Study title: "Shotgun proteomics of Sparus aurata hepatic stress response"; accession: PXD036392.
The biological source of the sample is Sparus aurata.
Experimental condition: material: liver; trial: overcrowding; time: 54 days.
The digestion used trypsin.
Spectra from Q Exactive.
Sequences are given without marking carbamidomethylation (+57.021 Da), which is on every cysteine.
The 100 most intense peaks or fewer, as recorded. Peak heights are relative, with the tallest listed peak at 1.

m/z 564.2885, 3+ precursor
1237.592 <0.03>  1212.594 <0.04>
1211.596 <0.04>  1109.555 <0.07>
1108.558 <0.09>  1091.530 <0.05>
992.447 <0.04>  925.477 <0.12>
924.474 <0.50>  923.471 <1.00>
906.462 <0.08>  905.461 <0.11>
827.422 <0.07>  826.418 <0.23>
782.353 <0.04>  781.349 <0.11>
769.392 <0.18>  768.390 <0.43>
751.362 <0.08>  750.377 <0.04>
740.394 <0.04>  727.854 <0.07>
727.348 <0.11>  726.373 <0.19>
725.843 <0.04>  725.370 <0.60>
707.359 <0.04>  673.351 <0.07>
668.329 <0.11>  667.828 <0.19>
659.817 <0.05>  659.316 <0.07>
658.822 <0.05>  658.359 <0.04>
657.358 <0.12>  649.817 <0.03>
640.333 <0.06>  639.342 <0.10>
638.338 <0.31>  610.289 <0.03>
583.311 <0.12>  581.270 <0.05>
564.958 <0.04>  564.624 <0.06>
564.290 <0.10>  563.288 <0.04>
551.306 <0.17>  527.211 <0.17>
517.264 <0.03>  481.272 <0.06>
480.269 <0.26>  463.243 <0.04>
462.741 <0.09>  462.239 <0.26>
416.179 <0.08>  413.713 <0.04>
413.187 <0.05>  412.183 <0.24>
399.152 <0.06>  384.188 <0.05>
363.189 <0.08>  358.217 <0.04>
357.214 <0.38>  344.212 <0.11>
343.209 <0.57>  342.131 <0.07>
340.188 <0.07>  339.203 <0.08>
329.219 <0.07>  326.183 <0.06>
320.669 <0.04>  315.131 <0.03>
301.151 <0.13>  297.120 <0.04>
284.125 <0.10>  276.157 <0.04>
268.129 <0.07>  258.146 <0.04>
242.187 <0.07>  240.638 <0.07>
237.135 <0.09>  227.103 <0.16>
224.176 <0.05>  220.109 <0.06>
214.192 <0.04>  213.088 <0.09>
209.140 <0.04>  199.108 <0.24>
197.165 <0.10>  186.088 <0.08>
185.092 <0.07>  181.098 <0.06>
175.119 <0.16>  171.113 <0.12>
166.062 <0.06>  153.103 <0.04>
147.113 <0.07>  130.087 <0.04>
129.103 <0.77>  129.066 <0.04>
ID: KIDPEGQPTSSAHPAR - high, 99%
Molecular formula: C71H115N23O25
Calculated mass: 1689.8434 Da
Precursor mass error: +0.1 ppm
Matched intensity: 79%
Protein match: H/ACA ribonucleoprotein complex subunit 3 (NOP10, A0A671W3M4)
Protein positions: 19-34
Taxon: Sparus aurata
Observed mass: 1689.844 Da
Order not fixed by the main ion series: K1-I2, P14-A15
Matched peaks: 171.113 [int PT-CO], 175.119 [y1], 181.098 [int PT-H2O], 185.092 [int DP-CO], 186.088 [int GQ], 199.108 [int PT], 213.088 [int DP], 214.192 [a2], 224.176 [b2-H2O], 227.103 [int PE], 240.638 [y4++], 242.187 [b2], 276.157 [y5++], 284.125 [int PEG], 297.120 [int EGQ-H2O], 315.131 [int EGQ], 320.669 [b6++], 326.183 [y3-NH3], 329.219 [a3], 339.203 [b3-H2O], 340.188 [b3-NH3], 342.131 [int DPE], 343.209 [y3], 344.212 [y3 13C], 357.214 [b3], 358.217 [b3 13C], 363.189 [y7++], 384.188 [int GQPT], 399.152 [int DPEG], 412.183 [int PEGQ], 413.187 [int PEGQ 13C], 413.713 [y8++], 462.239 [y9++], 462.741 [y9++ 13C], 463.243 [y9++ 13C2], 480.269 [y4], 481.272 [y4 13C], 517.264 [y10-H2O++], 551.306 [y5], 564.290 [precursor+++], 564.624 [precursor+++ 13C], 564.958 [precursor+++ 13C2], 581.270 [int PTSSAH], 583.311 [b5], 610.289 [int PEGQPT], 638.338 [y6], 639.342 [y6 13C], 640.333 [b6], 658.822 [y13-H2O++], 659.316 [y13-NH3++], 659.817 [y13-NH3++ 13C], 667.828 [y13++], 668.329 [y13++ 13C], 707.359 [y7-H2O], 725.370 [y7], 726.373 [y7 13C], 740.394 [a7], 750.377 [b7-H2O], 751.362 [b7-NH3], 768.390 [b7], 769.392 [b7 13C], 826.418 [y8], 827.422 [y8 13C], 905.461 [y9-H2O], 906.462 [y9-H2O 13C], 923.471 [y9], 924.474 [y9 13C], 925.477 [y9 13C2], 1091.530 [y11-NH3], 1108.558 [y11], 1109.555 [y11 13C], 1211.596 [b12], 1212.594 [b12 13C], 1237.592 [y12]